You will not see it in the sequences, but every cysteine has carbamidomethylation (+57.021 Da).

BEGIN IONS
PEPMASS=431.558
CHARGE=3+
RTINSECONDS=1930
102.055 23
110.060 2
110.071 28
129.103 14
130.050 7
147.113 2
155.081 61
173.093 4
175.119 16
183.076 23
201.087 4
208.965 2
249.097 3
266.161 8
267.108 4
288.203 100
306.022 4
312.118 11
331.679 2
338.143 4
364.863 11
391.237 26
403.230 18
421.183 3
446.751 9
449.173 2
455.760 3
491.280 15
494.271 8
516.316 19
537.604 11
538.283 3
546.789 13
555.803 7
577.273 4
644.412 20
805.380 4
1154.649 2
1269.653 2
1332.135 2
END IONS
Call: [-17.0265]-QAEAEHKIDLR 0.99
Modifications: cyclisation to pyroglutamate on the N-terminus
Chemical formula: C55H89N17O19
Calculated mass: 1291.6521 Da
Matched intensity: 85%
Peak annotations: 102.055 (immonium E); 110.071 (immonium H); 155.081 (a2); 173.093 (internal AE-CO); 175.119 (y1); 183.076 (b2); 201.087 (internal AE); 249.097 (internal EH-H2O); 266.161 (internal HK); 267.108 (internal EH); 288.203 (y2); 312.118 (b3); 338.143 (internal AEH); 391.237 (y6++); 403.230 (y3); 446.751 (y7-H2O++); 455.760 (y7++); 491.280 (y8++); 494.271 (internal HKID); 516.316 (y4); 546.789 (y9-H2O++); 555.803 (y9++); 644.412 (y5)

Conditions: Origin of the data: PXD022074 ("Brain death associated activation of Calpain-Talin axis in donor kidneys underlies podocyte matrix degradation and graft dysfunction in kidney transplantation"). The sample analysed here came from Homo sapiens. The sample: run type: fraction series; material: kidney cortex biopsy, pooled; fraction: gel slice 18. Proteins were subjected to digestion with trypsin. Recorded on Q Exactive HF.